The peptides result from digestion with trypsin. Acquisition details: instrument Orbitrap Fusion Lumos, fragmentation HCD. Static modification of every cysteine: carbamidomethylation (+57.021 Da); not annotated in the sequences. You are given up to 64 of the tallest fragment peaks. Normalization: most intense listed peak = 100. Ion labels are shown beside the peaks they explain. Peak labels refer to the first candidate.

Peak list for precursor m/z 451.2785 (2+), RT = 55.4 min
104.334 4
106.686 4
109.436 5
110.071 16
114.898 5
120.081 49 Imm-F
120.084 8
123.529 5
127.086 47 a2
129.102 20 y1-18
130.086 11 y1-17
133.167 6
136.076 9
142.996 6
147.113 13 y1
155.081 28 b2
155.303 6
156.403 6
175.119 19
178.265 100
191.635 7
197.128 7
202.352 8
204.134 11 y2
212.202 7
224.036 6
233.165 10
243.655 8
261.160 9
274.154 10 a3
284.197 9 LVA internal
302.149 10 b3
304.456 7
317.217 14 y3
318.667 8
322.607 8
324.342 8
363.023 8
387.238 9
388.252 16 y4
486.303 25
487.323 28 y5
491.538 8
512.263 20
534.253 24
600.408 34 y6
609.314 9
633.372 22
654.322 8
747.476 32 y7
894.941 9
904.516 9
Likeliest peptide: GPFLVALGK
Conf.: firm
Competing matches: -
Mods: none | Bond coverage: 7 of 8 | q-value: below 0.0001 | Measured neutral mass: 900.542 Da | Order not fixed by the main ion series: G1-P2